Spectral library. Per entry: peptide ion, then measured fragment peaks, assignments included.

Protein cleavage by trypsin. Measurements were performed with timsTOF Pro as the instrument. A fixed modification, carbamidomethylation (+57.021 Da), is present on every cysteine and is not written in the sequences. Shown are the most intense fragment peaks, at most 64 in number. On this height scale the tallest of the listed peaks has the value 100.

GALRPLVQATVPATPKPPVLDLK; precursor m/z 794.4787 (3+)
260.194 28 y2
283.139 20
373.207 16
391.739 23
418.765 41
441.235 21
453.772 54 b9(2+)
475.831 27
495.289 43 b10-18(2+)
495.300 21 b5
503.817 16 y9(2+)
504.311 30 b10(2+)
509.793 18
544.828 21 b11-18(2+)
554.342 16 y10(2+)
560.280 17
608.395 15 b6
612.345 22
615.361 15
638.369 15
638.382 59 y12(2+)
638.825 21
639.312 17
652.834 17
653.372 18
669.342 29
669.359 17
669.667 22
670.015 19
688.900 14
692.304 22
707.448 18 b7
747.439 21
748.352 15
748.431 20
763.452 15 y7-18
781.479 100 y7
786.669 15
787.873 16
789.467 33
796.903 15
800.969 18 b16(2+)
833.896 17
835.510 40 b8
836.533 17
873.963 15
898.961 28
906.541 21 b9
987.489 23
989.593 59 b10-18
990.578 29 b10-17
993.589 20
1003.519 28
1004.016 69
1006.612 21 y9
1007.617 23 b10
1040.592 17
1061.599 26 b21(2+)
1062.114 57 y20-17(2+)
1106.658 34 b11
1107.665 70 y10
1275.760 29 y12
1276.765 30 y12 iso1
1349.791 18
Estimated probability: 99%